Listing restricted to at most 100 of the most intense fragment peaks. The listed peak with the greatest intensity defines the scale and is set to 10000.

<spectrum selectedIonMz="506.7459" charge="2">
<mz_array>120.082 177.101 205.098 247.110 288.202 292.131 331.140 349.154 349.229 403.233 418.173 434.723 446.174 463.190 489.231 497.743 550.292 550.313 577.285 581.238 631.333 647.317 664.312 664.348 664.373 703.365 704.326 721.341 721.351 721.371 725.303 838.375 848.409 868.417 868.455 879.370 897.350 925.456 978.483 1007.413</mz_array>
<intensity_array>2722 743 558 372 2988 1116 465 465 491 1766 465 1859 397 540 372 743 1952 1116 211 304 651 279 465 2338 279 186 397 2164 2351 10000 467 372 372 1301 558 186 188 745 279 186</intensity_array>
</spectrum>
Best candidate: SGFGNFDLR
Posterior probability: 99%
Calculated mass: 1011.4774 Da; Error: -0.1 ppm; Bond coverage: 8 of 8; Species: Escherichia coli; Measured neutral mass: 1011.477 Da; Specificity: one end was not made by the enzyme
Peak labels: [(120.082, "immonium F"), (205.098, "int(GF)"), (288.202, "y2"), (292.131, "b3"), (331.140, "b4-18"), (349.154, "b4"), (403.233, "y3"), (434.723, "y7^2+"), (446.174, "b5-17"), (463.190, "b5"), (497.743, "precursor-18^2+"), (550.292, "y4"), (647.317, "y5-17"), (664.348, "y5"), (703.365, "y6-18"), (704.326, "y6-17"), (721.371, "y6"), (725.303, "b7"), (838.375, "b8"), (868.417, "y7"), (925.456, "y8")]

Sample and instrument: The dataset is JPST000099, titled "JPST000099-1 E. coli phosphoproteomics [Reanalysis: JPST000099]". The sample was sourced from Escherichia coli. Conditions of this sample: extract: phosphopeptide enrichment. Protein cleavage by trypsin. The measurements were made on TripleTOF 5600.